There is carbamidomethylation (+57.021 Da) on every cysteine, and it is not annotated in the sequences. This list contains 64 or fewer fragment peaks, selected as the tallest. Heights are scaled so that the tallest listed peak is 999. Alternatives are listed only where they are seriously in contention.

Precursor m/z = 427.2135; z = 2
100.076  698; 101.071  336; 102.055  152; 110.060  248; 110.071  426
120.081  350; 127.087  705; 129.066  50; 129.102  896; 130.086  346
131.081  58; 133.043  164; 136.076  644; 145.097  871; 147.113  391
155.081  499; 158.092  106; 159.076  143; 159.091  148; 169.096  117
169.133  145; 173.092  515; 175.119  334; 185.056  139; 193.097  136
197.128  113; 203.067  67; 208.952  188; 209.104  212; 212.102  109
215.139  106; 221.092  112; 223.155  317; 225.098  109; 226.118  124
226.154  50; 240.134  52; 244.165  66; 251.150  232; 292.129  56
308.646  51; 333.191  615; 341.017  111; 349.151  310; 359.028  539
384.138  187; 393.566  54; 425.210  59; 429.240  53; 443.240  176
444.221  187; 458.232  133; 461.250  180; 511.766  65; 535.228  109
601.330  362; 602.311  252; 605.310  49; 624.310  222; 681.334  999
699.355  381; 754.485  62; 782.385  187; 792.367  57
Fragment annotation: 681.33 y(5), 129.10 y(1)-H2O, 145.10 a(2), 136.08 immonium Y, 333.19 y(2), 173.09 b(2), 155.08 b(2)-H2O, 147.11 y(1), 130.09 y(1)-NH3, 101.07 immonium Q, 349.15 int GYQ, 624.31 y(4), 444.22 y(3)-NH3, 782.39 y(6), 461.25 y(3), 443.24 y(3)-H2O, 159.09 immonium W, 535.23 int GYQW, 212.10 b(3)-H2O
Top hit: ATGYQWK
Match probability: 0.99
Modifications: none | Formula: C40H56N10O11 | Explained intensity: 49% | Cleavages seen: 6 of 6 | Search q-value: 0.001 | Neutral mass: 852.412 Da | Residues whose order the peaks leave open: none

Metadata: Proteins were subjected to digestion with trypsin. Measured on Q Exactive HF (HCD).